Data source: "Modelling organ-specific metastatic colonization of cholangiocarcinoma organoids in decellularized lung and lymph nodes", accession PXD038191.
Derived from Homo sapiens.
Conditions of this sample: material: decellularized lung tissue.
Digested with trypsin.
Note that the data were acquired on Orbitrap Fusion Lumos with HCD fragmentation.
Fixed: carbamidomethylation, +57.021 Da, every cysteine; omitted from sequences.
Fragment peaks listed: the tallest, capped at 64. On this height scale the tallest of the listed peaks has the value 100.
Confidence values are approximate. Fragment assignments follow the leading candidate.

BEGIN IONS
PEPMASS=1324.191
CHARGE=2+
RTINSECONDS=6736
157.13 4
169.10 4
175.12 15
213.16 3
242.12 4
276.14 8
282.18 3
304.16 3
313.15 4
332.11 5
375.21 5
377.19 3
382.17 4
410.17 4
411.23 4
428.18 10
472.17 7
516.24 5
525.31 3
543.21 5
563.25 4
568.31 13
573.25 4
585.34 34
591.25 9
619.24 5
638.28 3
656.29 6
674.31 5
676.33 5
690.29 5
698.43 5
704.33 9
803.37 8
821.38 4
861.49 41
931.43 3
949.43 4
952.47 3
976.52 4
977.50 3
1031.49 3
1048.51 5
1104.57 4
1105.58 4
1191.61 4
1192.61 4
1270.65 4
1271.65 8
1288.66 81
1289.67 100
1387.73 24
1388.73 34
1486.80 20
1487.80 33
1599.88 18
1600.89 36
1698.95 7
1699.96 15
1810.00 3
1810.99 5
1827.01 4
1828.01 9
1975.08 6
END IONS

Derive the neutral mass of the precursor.
By the relation M = (m/z − 1.00728) × 2, M is 2646.367 Da.

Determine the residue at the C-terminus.
Arginine (R)

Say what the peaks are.
a2 157.13, int(PA) 169.10, y1 175.12, int(VI) 213.16, int(PSG) 242.12, int(FQ) 276.14, int(IPA) 282.18, y2 304.16, int(PSGA) 313.15, int(DDT) 332.11, int(FQV) 375.21, int(TFQ) 377.19, int(PALE) 411.23, int(PSGAD) 428.18, b5 516.24, y5-NH3 568.31, y5 585.34, int(PSGADY) 591.25, b7-H2O 656.29, b7 674.31, y6 698.43, b8 821.38, y7 861.49, b9-H2O 931.43, b9 949.43, y8 976.52, y10 1104.57, y10 isotope 1105.58, y11 1191.61, y11 isotope 1192.61, y12-H2O 1270.65, y12 1288.66, y12 isotope 1289.67, y13 1387.73, y13 isotope 1388.73, y14 1486.80, y14 isotope 1487.80, y15 1599.88, y16 1698.95, y17-NH3 1810.00, y17-NH3 isotope 1810.99, y17 1827.01

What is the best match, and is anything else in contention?
AIDDTGTFQVIVVPSGADYIPALER 0.99

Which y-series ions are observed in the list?
y1, y2, y5, y6, y7, y8, y10, y11, y12, y13, y14, y15, y16 and y17.

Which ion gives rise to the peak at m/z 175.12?
The ion y1 gives the peak at m/z 175.12; it corresponds to the last residue (R), charge 1+.